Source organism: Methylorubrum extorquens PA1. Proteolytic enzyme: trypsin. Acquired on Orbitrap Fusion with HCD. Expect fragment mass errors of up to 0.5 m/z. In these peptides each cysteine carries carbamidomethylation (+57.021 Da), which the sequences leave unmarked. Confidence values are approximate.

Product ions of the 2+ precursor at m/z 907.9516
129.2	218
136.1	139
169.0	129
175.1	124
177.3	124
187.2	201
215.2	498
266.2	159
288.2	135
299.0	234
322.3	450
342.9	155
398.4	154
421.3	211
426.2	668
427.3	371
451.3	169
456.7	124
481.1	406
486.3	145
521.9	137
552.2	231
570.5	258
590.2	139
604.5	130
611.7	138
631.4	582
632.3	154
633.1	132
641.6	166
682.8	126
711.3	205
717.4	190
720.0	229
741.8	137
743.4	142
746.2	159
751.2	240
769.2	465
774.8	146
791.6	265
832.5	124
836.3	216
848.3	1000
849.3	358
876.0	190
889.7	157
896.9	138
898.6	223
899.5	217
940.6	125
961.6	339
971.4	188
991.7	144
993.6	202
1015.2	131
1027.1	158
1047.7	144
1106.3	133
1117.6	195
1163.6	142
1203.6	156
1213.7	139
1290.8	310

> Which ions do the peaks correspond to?
imm. Y = 136.1, y1 = 175.1, a2 = 187.2, b2 = 215.2, y2 = 322.3, y3 = 421.3, y8++ = 481.1, y5 = 631.4, y5 isotope = 632.3, y6 = 791.6, y7 = 848.3, y7 isotope = 849.3, y8 = 961.6, y11 = 1203.6, y12 = 1290.8

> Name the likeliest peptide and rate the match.
TLYM(+15.99)SGGQLGCPIVFR
P(correct): 0.99

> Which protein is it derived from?
Pyruvate dehydrogenase E1 component subunit beta (BK022_02345, A0A1S1PBL6), residues 257 to 272; the same sequence is also encoded elsewhere (other genes: 1).

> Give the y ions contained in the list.
y1, y2, y3, y5, y6, y7, y8, y11 and y12.